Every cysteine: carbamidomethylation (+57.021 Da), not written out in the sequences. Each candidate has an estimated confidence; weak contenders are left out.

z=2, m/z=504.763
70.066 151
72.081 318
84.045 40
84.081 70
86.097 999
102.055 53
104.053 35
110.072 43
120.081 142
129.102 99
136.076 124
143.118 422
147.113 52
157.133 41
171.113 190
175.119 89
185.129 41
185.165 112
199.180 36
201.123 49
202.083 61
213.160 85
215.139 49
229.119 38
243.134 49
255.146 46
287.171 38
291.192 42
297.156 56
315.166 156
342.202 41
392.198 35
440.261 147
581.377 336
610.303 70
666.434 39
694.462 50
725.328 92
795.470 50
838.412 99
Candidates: {"AVLDAFNMK": "99%"}
Modifications: none
Chemical formula: C45H73N11O13S
Calculated monoisotopic mass: 1007.5110 Da
Backbone bonds with an ion: 5 of 8
Protein: Uncharacterized protein (GL50803_008528, A8BKM6)
Position in protein: 47-55
Stretches of unproven order: A1-V2, A5-F6, N7-M8
Matched peaks: y1 at 147.113; y3 at 392.198; y5 at 610.303; y6 at 725.328; y7 at 838.412; b2 at 171.113; y1-H2O at 129.102; a2 at 143.118; int. VL-CO at 185.165; int. LD-CO at 201.123; int. VL at 213.160; int. LD at 229.119; Imm-V at 72.081; Imm-K-NH3 at 84.081; Imm-L/I at 86.097; Imm-M at 104.053; Imm-F at 120.081

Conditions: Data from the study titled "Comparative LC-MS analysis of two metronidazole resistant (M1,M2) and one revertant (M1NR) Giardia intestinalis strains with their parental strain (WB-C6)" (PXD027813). Taxonomy: Giardia lamblia ATCC 50803. Cleavage enzyme: trypsin. These are HCD spectra acquired on Q Exactive Plus.